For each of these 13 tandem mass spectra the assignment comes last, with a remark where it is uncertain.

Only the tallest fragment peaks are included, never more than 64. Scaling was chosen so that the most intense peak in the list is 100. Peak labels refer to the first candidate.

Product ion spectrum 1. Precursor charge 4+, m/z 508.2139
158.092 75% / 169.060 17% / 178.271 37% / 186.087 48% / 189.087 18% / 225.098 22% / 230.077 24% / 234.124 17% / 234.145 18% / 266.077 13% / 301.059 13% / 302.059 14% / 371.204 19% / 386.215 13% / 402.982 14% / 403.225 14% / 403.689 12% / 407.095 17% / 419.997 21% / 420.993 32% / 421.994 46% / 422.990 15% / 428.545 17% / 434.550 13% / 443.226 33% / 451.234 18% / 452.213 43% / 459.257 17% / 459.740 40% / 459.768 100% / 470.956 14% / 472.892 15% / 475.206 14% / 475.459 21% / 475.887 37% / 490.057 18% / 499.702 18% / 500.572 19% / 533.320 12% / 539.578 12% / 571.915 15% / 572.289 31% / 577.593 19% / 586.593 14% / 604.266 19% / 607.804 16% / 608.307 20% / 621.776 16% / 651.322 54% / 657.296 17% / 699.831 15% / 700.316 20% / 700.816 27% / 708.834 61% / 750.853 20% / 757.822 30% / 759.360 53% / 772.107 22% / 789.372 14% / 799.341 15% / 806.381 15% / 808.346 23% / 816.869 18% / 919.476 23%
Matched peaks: 234.145 = y2 | 371.204 = y3 | 700.316 = y13^2 | 757.822 = y14^2 | 808.346 = y15^2 | 186.087 = b2 | 919.476 = y9-H3PO4 | 572.289 = y11-H3PO4^2 | 607.804 = y12-H3PO4^2 | 651.322 = y13-H3PO4^2 | 708.834 = y14-H3PO4^2 | 759.360 = y15-H3PO4^2 | 816.869 = y16-H3PO4^2 | 169.060 = b2-NH3 | 158.092 = a2 | 608.307 = y12-H3PO4^2 isotope | 700.816 = y13^2 isotope
Putative IDs: {"NANDTDSASHLSAGT[Phospho]HHSK": "70%", "NANDTDSASHLS[Phospho]AGTHHSK": "25%"}
The fragments leave the site open.

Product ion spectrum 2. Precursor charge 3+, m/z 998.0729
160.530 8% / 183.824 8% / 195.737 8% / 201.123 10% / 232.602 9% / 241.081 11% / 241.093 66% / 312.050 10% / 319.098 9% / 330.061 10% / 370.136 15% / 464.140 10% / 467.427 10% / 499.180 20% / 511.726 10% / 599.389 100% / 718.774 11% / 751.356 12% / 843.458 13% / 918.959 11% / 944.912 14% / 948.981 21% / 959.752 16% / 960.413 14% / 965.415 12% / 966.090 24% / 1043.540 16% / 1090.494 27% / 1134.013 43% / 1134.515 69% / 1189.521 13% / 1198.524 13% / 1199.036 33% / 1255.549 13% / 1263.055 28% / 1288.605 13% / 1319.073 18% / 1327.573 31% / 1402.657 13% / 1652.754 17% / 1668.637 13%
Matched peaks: none
Putative IDs: no confident match

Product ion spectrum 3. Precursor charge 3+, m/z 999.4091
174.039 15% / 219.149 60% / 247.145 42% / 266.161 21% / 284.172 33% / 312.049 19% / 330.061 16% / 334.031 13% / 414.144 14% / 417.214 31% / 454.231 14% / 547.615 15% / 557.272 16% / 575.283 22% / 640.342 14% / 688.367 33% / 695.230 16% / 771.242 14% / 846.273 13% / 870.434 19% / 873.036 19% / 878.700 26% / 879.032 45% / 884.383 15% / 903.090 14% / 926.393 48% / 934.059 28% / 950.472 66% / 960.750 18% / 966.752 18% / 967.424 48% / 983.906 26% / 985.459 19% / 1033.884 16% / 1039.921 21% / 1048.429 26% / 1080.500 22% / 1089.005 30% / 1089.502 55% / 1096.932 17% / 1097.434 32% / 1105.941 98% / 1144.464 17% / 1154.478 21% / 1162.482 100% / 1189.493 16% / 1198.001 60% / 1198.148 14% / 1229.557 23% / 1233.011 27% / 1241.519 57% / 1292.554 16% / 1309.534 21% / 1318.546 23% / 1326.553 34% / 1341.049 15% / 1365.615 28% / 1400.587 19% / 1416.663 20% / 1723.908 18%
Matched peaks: 284.172 = y2 | 640.342 = y5 | 870.434 = y7 | 985.459 = y8 | 1365.615 = y11 | 926.393 = y15^2 | 983.906 = y16^2 | 1048.429 = y17^2 | 1105.941 = y18^2 | 1162.482 = y19^2 | 1198.001 = y20^2 | 1241.519 = y21^2 | 247.145 = b2 | 414.144 = b3 | 266.161 = y2-H2O | 1039.921 = y17-NH3^2 | 1096.932 = y18-H2O^2 | 1097.434 = y18-NH3^2 | 1189.493 = y20-NH3^2 | 1233.011 = y21-NH3^2 | 1326.553 = y23-H3PO4^2 | 417.214 = b4-H3PO4 | 575.283 = b6-H3PO4 | 688.367 = b7-H3PO4 | 219.149 = a2 | 966.752 = prec-H3PO4^3
Putative IDs: {"VFS[Phospho]TSAIDEDNENEHQDDTEDQIHK": "90%", "VFST[Phospho]SAIDEDNENEHQDDTEDQIHK": "5%"}
The fragments leave the site open.
Stretches of unproven order: V1-F2, N11-E14, H15-D17, T19-E20, D21-I23, H24-K25

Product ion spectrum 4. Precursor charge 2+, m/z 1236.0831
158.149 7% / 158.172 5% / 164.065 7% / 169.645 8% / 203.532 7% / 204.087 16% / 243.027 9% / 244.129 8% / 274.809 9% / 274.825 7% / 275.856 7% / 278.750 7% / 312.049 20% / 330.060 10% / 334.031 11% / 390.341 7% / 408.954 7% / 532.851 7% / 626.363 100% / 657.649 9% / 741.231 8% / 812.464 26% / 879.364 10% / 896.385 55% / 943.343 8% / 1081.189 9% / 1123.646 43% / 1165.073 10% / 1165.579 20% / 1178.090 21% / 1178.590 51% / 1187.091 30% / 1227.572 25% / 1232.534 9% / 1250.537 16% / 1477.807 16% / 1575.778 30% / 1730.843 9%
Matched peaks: none
Putative IDs: unassigned

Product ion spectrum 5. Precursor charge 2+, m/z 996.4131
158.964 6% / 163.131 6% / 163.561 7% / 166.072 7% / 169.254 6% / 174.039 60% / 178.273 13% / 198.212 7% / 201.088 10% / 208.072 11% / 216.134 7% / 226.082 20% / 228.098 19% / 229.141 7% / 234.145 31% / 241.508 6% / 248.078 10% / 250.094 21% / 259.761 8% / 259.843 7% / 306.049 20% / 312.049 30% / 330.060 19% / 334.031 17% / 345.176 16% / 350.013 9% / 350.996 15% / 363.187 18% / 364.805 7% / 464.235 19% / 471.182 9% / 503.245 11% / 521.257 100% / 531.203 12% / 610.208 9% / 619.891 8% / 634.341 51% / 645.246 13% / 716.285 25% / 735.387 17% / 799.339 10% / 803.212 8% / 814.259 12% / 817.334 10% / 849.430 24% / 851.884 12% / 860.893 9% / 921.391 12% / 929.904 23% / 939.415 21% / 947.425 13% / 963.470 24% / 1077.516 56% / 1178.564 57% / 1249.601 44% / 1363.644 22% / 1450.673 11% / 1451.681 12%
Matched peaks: 234.145 = y2 | 363.187 = y3 | 464.235 = y4 | 521.257 = y5 | 634.341 = y6 | 735.387 = y7 | 849.430 = y8 | 963.470 = y9 | 1077.516 = y10 | 1178.564 = y11 | 1249.601 = y12 | 1363.644 = y13 | 1450.673 = y14 | 814.259 = b8 | 216.134 = y2-H2O | 345.176 = y3-H2O | 503.245 = y5-H2O | 228.098 = b3-H3PO4 | 531.203 = b6-H3PO4 | 645.246 = b7-H3PO4 | 716.285 = b8-H3PO4 | 817.334 = b9-H3PO4 | 947.425 = prec-H3PO4^2 | 201.088 = AE internal | 1451.681 = y14 isotope
Putative IDs: {"SS[Phospho]AESSNATNNNTLGTESK": "45%", "SSAES[Phospho]SNATNNNTLGTESK": "30%", "S[Phospho]SAESSNATNNNTLGTESK": "15%"}
The fragments leave the site open.

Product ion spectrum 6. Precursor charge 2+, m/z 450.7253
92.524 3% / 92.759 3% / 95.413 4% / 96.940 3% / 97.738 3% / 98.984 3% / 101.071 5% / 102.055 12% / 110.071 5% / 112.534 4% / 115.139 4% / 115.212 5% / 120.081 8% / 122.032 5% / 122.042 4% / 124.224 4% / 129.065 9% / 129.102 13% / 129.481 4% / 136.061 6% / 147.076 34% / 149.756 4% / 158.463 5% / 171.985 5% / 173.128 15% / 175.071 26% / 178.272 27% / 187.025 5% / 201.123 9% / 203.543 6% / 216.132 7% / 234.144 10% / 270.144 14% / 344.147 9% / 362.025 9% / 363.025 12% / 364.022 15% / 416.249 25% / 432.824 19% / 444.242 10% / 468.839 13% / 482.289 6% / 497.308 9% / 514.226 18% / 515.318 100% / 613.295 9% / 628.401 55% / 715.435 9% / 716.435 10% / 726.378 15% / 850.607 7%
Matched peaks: 234.144 = y2 | 514.226 = y4 | 613.295 = y5 | 726.378 = y6 | 175.071 = b2 | 129.102 = y1-H2O | 216.132 = y2-H2O | 416.249 = y4-H3PO4 | 515.318 = y5-H3PO4 | 628.401 = y6-H3PO4 | 715.435 = y7-H3PO4 | 270.144 = b3-H2O | 147.076 = a2 | 173.128 = SL-CO internal | 201.123 = SL internal
Putative IDs: {"SSLVS[Phospho]LSK": "65%", "SSLVSLS[Phospho]K": "30%"}
The fragments leave the site open.

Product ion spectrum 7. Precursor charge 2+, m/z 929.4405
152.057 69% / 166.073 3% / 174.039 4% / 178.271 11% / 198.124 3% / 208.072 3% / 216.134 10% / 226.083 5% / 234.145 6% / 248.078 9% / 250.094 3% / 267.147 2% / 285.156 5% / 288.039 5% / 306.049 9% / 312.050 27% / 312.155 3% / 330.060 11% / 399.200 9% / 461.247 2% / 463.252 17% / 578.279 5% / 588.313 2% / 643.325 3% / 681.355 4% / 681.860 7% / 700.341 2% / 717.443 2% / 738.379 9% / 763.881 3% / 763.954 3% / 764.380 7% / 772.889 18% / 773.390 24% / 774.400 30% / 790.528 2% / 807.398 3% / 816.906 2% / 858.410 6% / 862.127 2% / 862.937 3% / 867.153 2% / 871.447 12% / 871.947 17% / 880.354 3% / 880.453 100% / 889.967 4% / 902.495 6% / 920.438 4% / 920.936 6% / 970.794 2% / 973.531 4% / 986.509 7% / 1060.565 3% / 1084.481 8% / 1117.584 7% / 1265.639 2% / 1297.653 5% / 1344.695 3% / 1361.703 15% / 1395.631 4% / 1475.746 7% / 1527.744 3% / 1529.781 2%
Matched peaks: 234.145 = y2 | 463.252 = y4 | 578.279 = y5 | 774.400 = y7 | 902.495 = y8 | 973.531 = y9 | 1060.565 = y10 | 1117.584 = y11 | 1361.703 = y13 | 681.355 = y13^2 | 1475.746 = y14 | 738.379 = y14^2 | 216.134 = b2 | 1084.481 = b10 | 1395.631 = b13 | 772.889 = y15-H3PO4^2 | 198.124 = b2-H2O | 285.156 = b3-H3PO4 | 399.200 = b4-H3PO4 | 643.325 = b6-H3PO4 | 700.341 = b7-H3PO4 | 858.410 = b9-H3PO4 | 986.509 = b10-H3PO4 | 1297.653 = b13-H3PO4 | 763.881 = b15-H3PO4^2 | 807.398 = b16-H3PO4^2 | 880.453 = prec-H3PO4^2 | 920.438 = prec-H2O^2 | 920.936 = prec-NH3^2 | 312.155 = PVD internal | 588.313 = PFGSAK internal | 773.390 = y15-H3PO4^2 isotope
Putative IDs: {"SKS[Phospho]NPFGSAKPVDTQSK": "85%", "S[Phospho]KSNPFGSAKPVDTQSK": "15%"}
The fragments leave the site open.
Stretches of unproven order: S1-K2, P5-F6, P11-V12, T14-Q15, S16-K17

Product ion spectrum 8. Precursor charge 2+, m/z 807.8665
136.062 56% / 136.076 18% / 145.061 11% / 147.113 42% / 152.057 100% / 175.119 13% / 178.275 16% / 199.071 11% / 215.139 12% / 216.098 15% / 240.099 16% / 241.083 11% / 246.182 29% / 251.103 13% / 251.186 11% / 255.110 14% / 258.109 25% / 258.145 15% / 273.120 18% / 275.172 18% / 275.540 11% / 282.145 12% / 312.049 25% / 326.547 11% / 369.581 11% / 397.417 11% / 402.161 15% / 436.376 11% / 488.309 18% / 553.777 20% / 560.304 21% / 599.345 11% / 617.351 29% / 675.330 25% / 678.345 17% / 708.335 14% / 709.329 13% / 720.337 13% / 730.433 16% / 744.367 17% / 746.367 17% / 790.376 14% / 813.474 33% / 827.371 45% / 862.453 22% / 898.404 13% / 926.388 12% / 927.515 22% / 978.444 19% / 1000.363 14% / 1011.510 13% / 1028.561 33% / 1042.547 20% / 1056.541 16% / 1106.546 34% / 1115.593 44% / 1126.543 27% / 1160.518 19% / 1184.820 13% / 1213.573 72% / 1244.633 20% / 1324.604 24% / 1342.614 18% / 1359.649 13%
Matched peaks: 147.113 = y1 | 246.182 = y2 | 488.309 = y4 | 617.351 = y5 | 730.433 = y6 | 1126.543 = y9 | 1213.573 = y10 | 1342.614 = y11 | 145.061 = b2 | 273.120 = b3 | 402.161 = b4 | 599.345 = y5-H2O | 813.474 = y7-H3PO4 | 927.515 = y8-H3PO4 | 1028.561 = y9-H3PO4 | 1115.593 = y10-H3PO4 | 1244.633 = y11-H3PO4 | 1324.604 = y11-H2O | 255.110 = b3-H2O
Putative IDs: {"GSQESTNT[Phospho]LEEIVK": "95%"}
Stretches of unproven order: G1-S2, T6-T8, E11-I12

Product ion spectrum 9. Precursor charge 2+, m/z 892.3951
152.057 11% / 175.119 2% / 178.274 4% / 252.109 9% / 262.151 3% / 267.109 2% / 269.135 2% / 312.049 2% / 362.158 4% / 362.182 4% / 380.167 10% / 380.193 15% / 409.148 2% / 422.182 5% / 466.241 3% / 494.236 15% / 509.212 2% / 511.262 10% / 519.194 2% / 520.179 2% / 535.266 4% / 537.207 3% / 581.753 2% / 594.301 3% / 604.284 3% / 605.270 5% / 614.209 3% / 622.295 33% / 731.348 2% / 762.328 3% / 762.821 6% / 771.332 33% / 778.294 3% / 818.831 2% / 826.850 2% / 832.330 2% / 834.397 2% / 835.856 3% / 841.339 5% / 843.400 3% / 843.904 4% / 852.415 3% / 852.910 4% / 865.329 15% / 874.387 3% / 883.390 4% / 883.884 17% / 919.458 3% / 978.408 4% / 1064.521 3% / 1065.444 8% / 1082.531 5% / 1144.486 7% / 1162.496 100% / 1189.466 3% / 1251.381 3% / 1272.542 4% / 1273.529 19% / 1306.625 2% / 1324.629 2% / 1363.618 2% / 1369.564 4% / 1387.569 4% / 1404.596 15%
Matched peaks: 175.119 = y1 | 262.151 = y2 | 422.182 = y3 | 535.266 = y4 | 778.294 = y5 | 865.329 = y6 | 978.408 = y7 | 1065.444 = y8 | 1162.496 = y9 | 581.753 = y9^2 | 1404.596 = y11 | 771.332 = y12^2 | 835.856 = y13^2 | 380.193 = b3 | 494.236 = b4 | 622.295 = b5 | 919.458 = b8 | 1144.486 = y9-H2O | 1272.542 = y10-H2O | 1273.529 = y10-NH3 | 1387.569 = y11-NH3 | 762.328 = y12-H2O^2 | 762.821 = y12-NH3^2 | 826.850 = y13-H2O^2 | 362.182 = b3-H2O | 604.284 = b5-H2O | 605.270 = b5-NH3 | 466.241 = a4 | 594.301 = a5 | 843.400 = prec-H3PO4^2 | 883.390 = prec-H2O^2 | 883.884 = prec-NH3^2 | 252.109 = HN internal | 267.109 = EH internal | 380.167 = HNQ internal | 509.212 = EHNQ internal | 843.904 = prec-H3PO4^2 isotope
Putative IDs: {"LEHNQPSISY[Phospho]IC[Carbamidomethyl]SR": "99%"}
Stretches of unproven order: none

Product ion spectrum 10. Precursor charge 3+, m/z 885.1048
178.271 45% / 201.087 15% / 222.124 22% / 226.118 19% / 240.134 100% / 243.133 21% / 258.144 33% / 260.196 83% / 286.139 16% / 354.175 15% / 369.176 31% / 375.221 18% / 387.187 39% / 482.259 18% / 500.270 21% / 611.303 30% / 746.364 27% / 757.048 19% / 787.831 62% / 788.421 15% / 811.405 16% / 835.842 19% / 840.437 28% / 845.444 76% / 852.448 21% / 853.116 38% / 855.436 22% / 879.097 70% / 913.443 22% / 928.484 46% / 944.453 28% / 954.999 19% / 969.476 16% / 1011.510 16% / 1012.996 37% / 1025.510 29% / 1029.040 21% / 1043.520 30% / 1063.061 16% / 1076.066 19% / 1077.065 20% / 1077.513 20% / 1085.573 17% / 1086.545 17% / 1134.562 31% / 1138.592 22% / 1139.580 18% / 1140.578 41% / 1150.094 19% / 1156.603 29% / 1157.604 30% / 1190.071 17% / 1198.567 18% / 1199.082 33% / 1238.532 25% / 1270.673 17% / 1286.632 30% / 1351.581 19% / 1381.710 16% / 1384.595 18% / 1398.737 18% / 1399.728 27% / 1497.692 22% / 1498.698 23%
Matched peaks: 260.196 = y2 | 375.221 = y3 | 788.421 = y7 | 845.444 = y8 | 1384.595 = y12 | 1497.692 = y13 | 855.436 = y15^2 | 969.476 = y17^2 | 1012.996 = y18^2 | 1077.513 = y19^2 | 1198.567 = y21^2 | 258.144 = b2 | 387.187 = b3 | 500.270 = b4 | 944.453 = b8 | 1043.520 = b9 | 1156.603 = b10 | 1398.737 = b12 | 928.484 = y9-H3PO4 | 1157.604 = y11-H3PO4 | 1238.532 = y11-NH3 | 1286.632 = y12-H3PO4 | 1399.728 = y13-H3PO4 | 1190.071 = y21-NH3^2 | 240.134 = b2-H2O | 369.176 = b3-H2O | 482.259 = b4-H2O | 611.303 = b5-H2O | 811.405 = b7-H2O | 1025.510 = b9-H2O | 1138.592 = b10-H2O | 1139.580 = b10-NH3 | 1381.710 = b12-NH3 | 852.448 = prec-H3PO4^3 | 879.097 = prec-H2O^3 | 243.133 = EL internal | 1199.082 = y21^2 isotope | 1498.698 = y13 isotope
Putative IDs: {"EKELESIDVLLEQTT[Phospho]GGNNKDLK": "90%", "EKELESIDVLLEQT[Phospho]TGGNNKDLK": "10%"}
The fragments leave the site open.
Stretches of unproven order: E1-K2, I7-D8, Q13-T15, G17-K20, L22-K23

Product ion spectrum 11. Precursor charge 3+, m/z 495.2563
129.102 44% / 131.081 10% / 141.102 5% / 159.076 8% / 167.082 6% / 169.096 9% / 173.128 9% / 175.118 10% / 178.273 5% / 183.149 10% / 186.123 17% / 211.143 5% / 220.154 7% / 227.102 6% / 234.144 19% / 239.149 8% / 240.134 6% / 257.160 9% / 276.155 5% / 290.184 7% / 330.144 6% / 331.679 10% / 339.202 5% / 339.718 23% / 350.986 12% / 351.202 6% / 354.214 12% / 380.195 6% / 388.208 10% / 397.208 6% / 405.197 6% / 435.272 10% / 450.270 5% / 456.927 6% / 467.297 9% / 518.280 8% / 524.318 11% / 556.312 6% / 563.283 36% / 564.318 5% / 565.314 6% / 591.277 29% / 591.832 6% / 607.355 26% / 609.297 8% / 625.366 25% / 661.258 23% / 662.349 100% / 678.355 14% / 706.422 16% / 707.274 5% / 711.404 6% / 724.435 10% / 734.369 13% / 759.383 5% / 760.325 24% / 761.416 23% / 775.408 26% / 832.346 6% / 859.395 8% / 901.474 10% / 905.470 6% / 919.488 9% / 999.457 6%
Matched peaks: 234.144 = y2 | 397.208 = y3 | 661.258 = y5 | 760.325 = y6 | 859.395 = y7 | 186.123 = b2 | 257.160 = b3 | 354.214 = b4 | 467.297 = b5 | 524.318 = b6 | 625.366 = b7 | 724.435 = b8 | 129.102 = y1-H2O | 563.283 = y5-H3PO4 | 662.349 = y6-H3PO4 | 331.679 = y6-H3PO4^2 | 761.416 = y7-H3PO4 | 919.488 = y9-H3PO4 | 999.457 = y9-H2O | 565.314 = y11-H3PO4^2 | 169.096 = b2-NH3 | 239.149 = b3-H2O | 240.134 = b3-NH3 | 450.270 = b5-NH3 | 607.355 = b7-H2O | 706.422 = b8-H2O | 131.081 = GT-CO internal | 159.076 = GT internal | 183.149 = PI-CO internal | 211.143 = PI internal | 339.202 = APIG internal
Putative IDs: {"GKAPIGTVVS[Phospho]PYSK": "98%"}
Stretches of unproven order: G1-K2, S10-P11, S13-K14

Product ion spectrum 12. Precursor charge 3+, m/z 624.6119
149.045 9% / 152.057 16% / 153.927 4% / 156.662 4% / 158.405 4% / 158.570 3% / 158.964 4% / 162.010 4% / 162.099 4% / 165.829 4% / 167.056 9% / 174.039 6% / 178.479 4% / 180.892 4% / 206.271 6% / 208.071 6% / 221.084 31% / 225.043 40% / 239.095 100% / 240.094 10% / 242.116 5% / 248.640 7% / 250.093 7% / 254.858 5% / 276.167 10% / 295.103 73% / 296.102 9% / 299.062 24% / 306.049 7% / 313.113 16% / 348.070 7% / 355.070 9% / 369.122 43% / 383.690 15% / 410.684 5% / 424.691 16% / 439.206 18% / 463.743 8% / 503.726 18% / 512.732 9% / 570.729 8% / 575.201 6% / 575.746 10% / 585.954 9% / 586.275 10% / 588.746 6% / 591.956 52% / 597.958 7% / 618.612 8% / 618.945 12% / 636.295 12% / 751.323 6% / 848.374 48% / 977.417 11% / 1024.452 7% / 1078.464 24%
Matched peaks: none
Putative IDs: no peptide assigned

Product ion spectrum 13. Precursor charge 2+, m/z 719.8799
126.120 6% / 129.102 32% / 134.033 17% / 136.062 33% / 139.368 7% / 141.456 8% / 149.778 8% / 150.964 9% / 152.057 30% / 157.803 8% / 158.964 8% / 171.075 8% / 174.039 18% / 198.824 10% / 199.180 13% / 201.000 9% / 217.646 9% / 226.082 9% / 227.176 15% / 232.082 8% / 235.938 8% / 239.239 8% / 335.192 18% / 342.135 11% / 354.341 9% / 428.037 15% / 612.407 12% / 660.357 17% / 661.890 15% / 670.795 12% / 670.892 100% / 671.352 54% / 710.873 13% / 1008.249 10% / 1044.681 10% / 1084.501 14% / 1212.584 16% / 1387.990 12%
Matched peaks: none
Putative IDs: unknown

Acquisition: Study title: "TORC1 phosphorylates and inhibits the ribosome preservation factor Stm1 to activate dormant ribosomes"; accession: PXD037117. Organisms in this study: Saccharomyces cerevisiae and Homo sapiens. Data acquired on Orbitrap Fusion Lumos.